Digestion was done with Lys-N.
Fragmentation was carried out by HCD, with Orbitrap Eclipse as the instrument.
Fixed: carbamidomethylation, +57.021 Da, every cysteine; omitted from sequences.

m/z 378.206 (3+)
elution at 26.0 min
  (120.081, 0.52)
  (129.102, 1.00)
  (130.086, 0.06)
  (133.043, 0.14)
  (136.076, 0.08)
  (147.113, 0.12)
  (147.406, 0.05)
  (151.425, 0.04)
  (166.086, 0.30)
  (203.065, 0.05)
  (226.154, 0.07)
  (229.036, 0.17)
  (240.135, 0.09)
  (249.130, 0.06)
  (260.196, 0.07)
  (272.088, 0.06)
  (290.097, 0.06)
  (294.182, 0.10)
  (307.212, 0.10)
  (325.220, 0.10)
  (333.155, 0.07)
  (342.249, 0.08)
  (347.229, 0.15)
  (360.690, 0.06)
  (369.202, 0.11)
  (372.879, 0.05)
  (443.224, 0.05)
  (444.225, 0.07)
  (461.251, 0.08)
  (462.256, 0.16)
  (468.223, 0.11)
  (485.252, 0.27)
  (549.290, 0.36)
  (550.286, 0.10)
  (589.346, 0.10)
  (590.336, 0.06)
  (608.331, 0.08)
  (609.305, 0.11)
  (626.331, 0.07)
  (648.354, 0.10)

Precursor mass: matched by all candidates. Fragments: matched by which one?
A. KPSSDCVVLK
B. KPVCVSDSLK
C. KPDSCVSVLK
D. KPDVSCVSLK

KPVCVSDSLK, option B.

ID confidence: very strong, 99%
Peak labels: {"y1-H2O": 129.10, "y1-NH3": 130.09, "imm. C(cam)": 133.04, "y1": 147.11, "b2": 226.15, "y2": 260.20, "internal SDS-H2O": 272.09, "internal SDS": 290.10, "b3-H2O": 307.21, "b3": 325.22, "y3": 347.23, "y4": 462.26, "b4-NH3": 468.22, "b4": 485.25, "y5": 549.29, "y6": 648.35}